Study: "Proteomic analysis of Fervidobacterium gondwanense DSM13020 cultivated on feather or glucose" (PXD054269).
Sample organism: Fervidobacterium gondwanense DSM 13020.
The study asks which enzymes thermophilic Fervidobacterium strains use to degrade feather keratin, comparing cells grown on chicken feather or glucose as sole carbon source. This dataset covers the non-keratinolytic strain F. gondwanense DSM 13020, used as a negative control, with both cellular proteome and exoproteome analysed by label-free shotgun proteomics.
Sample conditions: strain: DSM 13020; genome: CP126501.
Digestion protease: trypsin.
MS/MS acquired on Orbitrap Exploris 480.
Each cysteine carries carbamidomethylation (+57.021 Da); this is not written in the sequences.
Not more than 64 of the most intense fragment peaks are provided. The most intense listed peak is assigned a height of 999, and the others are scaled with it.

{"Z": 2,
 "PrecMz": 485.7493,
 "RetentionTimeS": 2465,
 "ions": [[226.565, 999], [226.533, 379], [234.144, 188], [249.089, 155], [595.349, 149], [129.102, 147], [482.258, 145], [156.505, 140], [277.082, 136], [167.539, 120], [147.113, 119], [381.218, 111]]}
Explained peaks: 147.113 is y1, 234.144 is y2, 381.218 is y3, 482.258 is y4, 595.349 is y5, 277.082 is b2, 129.102 is y1-H2O, 249.089 is a2
Proposed peptide: M[Oxidation]EVLTFSK 0.99
Modifications: oxidation on M1; Monoisotopic mass: 969.4841 Da; Error: -0.1 ppm; Bonds covered: 6 of 7; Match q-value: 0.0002; Taxon: Fervidobacterium gondwanense; Measured neutral mass: 969.484 Da; Order not shown by the fragments: M1-E2